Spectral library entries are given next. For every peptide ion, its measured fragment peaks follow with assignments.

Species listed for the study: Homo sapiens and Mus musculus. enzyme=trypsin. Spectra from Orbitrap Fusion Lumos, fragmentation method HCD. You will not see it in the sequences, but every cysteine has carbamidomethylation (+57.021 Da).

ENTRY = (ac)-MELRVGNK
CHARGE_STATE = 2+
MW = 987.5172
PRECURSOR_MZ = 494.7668
          MZ    INTENSITY        label
--------------------------------------
     146.064           33           a1
     147.113           23           y1
     169.134           26
     173.129           75
     174.058           30           b1
     178.276            7
     197.129           14
     201.123           12
     226.119            6
     244.129            4       y2-NH3
     258.145           11
     261.156            7           y2
     276.156           22
     283.140            4
     284.161            4
     303.101           16           b2
     318.178           11           y3
     343.719           26         y6++
     381.717            4
     391.183            6
     394.214           82
     399.236           11     y7-H2O++
     399.729            4     y7-NH3++
     408.241           42         y7++
     417.246           13           y4
     444.985            4
     470.765            4
     473.761            9
     485.761           19   prec-H2O++
     486.254           18   prec-NH3++
     504.267            4
     512.272           21
     540.326            3
     556.320           11       y5-NH3
     558.336            5
     572.286           27           b4
     573.347           25           y5
     591.299           46
     616.653            7
     616.987            7
     617.322            7
     641.314            4
     643.361            7           a5
     651.393            4
     652.342            4
     668.421            4
     669.405           14       y6-NH3
     670.353            7
     671.355           13           b5
     686.431           49           y6
     687.378            8
     690.368           16
     728.376           19           b6
     745.403            8
     780.437           13
     787.420           68
     797.462           18       y7-H2O
     798.447           35       y7-NH3
     814.425            9           a7
     815.473          100           y7
     842.419           59           b7
     843.406           26
     859.445            6
     860.429           21
Confidence in the match: confident

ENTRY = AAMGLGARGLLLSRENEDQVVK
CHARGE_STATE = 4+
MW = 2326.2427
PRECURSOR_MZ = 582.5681
          MZ    INTENSITY        label
--------------------------------------
     143.081            7           b2
     147.113            6           y1
     175.090            2
     178.275            3
     183.149            1
     187.144            3
     189.069            1
     229.100            2
     244.166            3
     246.181            6           y2
     331.143            1           b4
     473.308            3           y4
     483.946            1
     535.049            1
     535.300            2
     544.334            3
     547.299            1
     578.321            2
     609.673            1       y16+++
     628.681           12       y17+++
     637.318            1
     658.845            2        y11++
     666.376            8       y18+++
     670.359            1
     674.608            1
     674.858            4
     675.109            2
     679.712            1
     685.383           59       y19+++
     685.718           81   y19+++ M+1
     688.695            1
     689.396            2
     706.369            1
     706.874            2    y12-NH3++
     715.385            2        y12++
     723.387            2
     729.064           58       y20+++
     729.398          100   y20+++ M+1
     750.399            1
     752.742           15       y21+++
     753.077           26   y21+++ M+1
     770.398            2
     775.397            2
     791.420            5
     799.931            1
     800.435            1        y14++
     819.931            1
     855.450            5
     856.941            7
     890.986            3
     892.462            2
     904.984            6
     920.970            7
     934.007            1    y17-NH3++
     941.020            2
     953.440            1
     954.519            4
     956.502            4
     970.504            8
     992.015            1        b19++
    1006.032            3
    1006.532            4
    1020.039            6
    1055.558            1
Confidence in the match: confident

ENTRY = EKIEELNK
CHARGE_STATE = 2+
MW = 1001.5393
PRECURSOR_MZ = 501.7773
          MZ    INTENSITY        label
--------------------------------------
     147.113           21           y1
     155.081            3
     157.097            4
     173.092            5
     178.279            8
     183.076            5
     201.087            8
     222.124           12
     224.103            3
     226.119           12
     240.134           66       b2-H2O
     243.134            5  internal IE
     244.129            7       y2-NH3
     244.166            6
     254.150            3
     258.145            8           b2
     260.197            5
     261.156           29           y2
     270.182            3
     325.224            4
     327.203            5
     335.208           11
     351.166            5
     353.219           21       b3-H2O
     355.198            7
     357.250           28
     371.229           15           b3
     372.177           10 internal IEE
     374.240           19           y3
     383.193            4
     431.262            3
     437.256           18         y7++
     440.287            5
     447.264            6
     458.298           66
     464.250            5
     482.262            9       b4-H2O
     483.292            4
     483.764            7
     484.275           14
     485.271            8       y4-H2O
     492.772           95   prec-H2O++
     545.305            4
     545.773           11
     546.276           12
     593.292            4
     602.326           18
     611.302            7       b5-H2O
     614.314            9       y5-H2O
     632.325           60           y5
     664.848            4
     668.344            4
     703.373           31
     724.388            5       b6-H2O
     728.383            4       y6-NH3
     745.409          100           y6
     750.405            4
     802.442            8
     838.429            3       b7-H2O
     839.415            5       b7-NH3
     846.433            6
     856.441            5           b7
     902.469            3
     903.454           16
Confidence in the match: confident

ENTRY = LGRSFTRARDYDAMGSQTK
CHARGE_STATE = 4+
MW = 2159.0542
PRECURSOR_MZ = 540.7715
          MZ    INTENSITY        label
--------------------------------------
     147.113           27           y1
     147.983            8
     147.992           11
     148.002           15
     178.273            9
     178.283           10
     230.150            9       y2-H2O
     248.161           26           y2
     265.119           18
     293.114           11
     387.548           33       b10+++
     405.249            8
     456.250            8
     480.245          100       b12+++
     503.923            9       b13+++
     519.317           11
     520.273           32           y5
     523.294           51
     529.767           12
     530.016           13
     530.259           13
     532.014            9
     532.263           13
     532.310            8
     536.269           29 prec-H2O++++
     536.519           49 prec-NH3++++
     536.767           44 prec-NH3++++ M+1
     536.949           11
     547.605           10       b14+++
     566.610           14       b15+++
     566.945           17   b15+++ M+1
     572.304           11    b10-NH3++
     586.289           12
     589.619           12
     589.953           19
     595.622           33       b16+++
     601.296           19
     601.631           30
     623.324            8
     628.976           29
     632.304           11
     632.638           18
     638.308           49       b17+++
     638.642           72   b17+++ M+1
     642.331            9
     651.313           18           y6
     651.978           12
     657.319           16
     662.658           10
     665.988           11
     666.321           26
     671.990           32       b18+++
     677.323            9
     677.657           25
     692.855           30
     711.350           33    b12-NH3++
     722.350           37           y7
     746.868           29    b13-NH3++
     749.396           18
     813.424           12
     877.401            8
     883.920           10    b16-H2O++
     884.422           18    b16-NH3++
    1000.437           10           y9
Confidence in the match: confident

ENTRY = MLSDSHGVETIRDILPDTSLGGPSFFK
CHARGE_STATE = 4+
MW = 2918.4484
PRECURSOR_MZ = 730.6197
          MZ    INTENSITY        label
--------------------------------------
     147.113            3           y1
     172.116            3
     173.129            6 internal LS-CO
     178.274            6
     178.284            2
     201.124            2  internal LS
     213.087            7  internal PD
     217.137           16           a2
     245.132            4           b2
     281.114            2
     294.182            6           y2
     296.125            6 internal PDT-H2O
     313.172            4         y5++
     314.135            4 internal PDT
     365.146            6
     383.157            4
     426.734            3         y8++
     428.194            3
     441.250            3           y3
     446.204            2
     575.261            2
     625.335           10           y5
     626.815            3        y12++
     671.282            3           b6
     677.998            2
     678.336            3
     682.356           20           y6
     684.002            3
     712.363            5
     721.342            8        b13++
     722.360            2
     739.378          100           y7
     763.887            2
     777.884           20        b14++
     818.401            2
     820.428            2
     820.928            3
     825.422            4    b15-H2O++
     827.373            2           b8
     834.425           64        b15++
     852.461           18           y8
     886.442            3
     892.447            8       y25+++
     894.433            2
     916.444            2
     930.143            3       y26+++
     930.477            7   y26+++ M+1
     939.492           12           y9
     940.468           21        b17++
     968.985            3
     981.982           11    b18-H2O++
     990.987            7        b18++
    1003.485            3
    1012.494            3
    1016.493           11
    1020.509            3
    1025.498           31    b19-H2O++
    1034.504           15        b19++
    1040.539            4          y10
    1076.527            2
    1155.568            2          y11
    1252.619            3          y12
    1423.714            3
    1667.836            8          b15
Confidence in the match: confident